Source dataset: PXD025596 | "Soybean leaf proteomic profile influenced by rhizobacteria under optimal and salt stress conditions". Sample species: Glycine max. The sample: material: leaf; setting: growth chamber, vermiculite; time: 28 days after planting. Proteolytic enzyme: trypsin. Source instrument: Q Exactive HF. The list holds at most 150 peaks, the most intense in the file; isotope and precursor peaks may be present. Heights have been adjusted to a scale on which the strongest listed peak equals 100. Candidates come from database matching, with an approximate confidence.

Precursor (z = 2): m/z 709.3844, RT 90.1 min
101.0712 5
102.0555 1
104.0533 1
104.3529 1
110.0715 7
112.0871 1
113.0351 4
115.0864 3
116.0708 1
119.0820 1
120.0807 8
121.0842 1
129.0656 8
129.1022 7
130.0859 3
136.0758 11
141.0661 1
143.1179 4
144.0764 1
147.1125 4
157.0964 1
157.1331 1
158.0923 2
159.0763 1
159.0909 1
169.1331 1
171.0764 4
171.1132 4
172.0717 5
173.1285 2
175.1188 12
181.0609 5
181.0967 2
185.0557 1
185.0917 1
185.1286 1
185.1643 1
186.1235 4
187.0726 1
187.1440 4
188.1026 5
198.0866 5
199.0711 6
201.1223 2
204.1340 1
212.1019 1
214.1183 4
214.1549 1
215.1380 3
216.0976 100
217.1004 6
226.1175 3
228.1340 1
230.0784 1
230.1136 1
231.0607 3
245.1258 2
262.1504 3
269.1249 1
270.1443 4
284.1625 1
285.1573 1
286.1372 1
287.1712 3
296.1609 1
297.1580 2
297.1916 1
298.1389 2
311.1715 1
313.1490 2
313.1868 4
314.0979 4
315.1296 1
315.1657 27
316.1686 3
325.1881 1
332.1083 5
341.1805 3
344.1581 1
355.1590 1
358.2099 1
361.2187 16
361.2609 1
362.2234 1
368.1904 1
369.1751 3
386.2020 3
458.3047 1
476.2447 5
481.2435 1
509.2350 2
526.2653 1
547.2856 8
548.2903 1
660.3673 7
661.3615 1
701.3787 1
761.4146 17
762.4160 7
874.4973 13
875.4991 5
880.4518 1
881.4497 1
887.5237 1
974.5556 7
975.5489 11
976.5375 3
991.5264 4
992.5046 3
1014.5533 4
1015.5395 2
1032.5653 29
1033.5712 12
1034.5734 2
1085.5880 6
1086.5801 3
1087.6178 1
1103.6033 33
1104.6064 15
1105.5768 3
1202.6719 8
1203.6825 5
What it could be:
1. TNVAGTLTLADVSR	firm, 99%
Elemental formula: C59H104N18O22
Theoretical neutral mass: 1416.7573 Da
Precursor mass error: -2.1 ppm
Bonds covered: 12 of 13
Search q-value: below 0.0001
Measured neutral mass: 1416.754 Da
Peak identities:
101.0712  AG-28 internal
112.0871  R-17 immonium
129.0656  AG internal
141.0661  GT-18 internal
143.1179  VA-28 internal
157.1331  LA-28 internal
158.0923  y1-17
159.0763  GT internal
171.1132  VA internal
175.1188  y1
185.1286  LA internal
186.1235  NV-28 internal
187.0726  AD internal
187.1440  TL-28 internal
188.1026  a2
198.0866  b2-18
199.0711  b2-17
212.1019  AGT-18 internal
214.1183  NV internal
215.1380  TL internal
216.0976  b2
217.1004  b2 M+1
228.1340  VAG internal
230.1136  AGT internal
245.1258  y2-17
262.1504  y2
285.1573  NVA internal
286.1372  ADV internal
287.1712  a3
297.1580  b3-18
298.1389  b3-17
315.1657  b3
316.1686  b3 M+1
358.2099  a4
361.2187  y3
362.2234  y3 M+1
368.1904  b4-18
369.1751  b4-17
386.2020  b4
476.2447  y4
526.2653  b6-18
547.2856  y5
548.2903  y5 M+1
660.3673  y6
761.4146  y7
762.4160  y7 M+1
874.4973  y8
875.4991  y8 M+1
975.5489  y9
1014.5533  y10-18
1015.5395  y10-17
1032.5653  y10
1033.5712  y10 M+1
1034.5734  y10 M+2
1085.5880  y11-18
1103.6033  y11
1104.6064  y11 M+1
1202.6719  y12
1203.6825  y12 M+1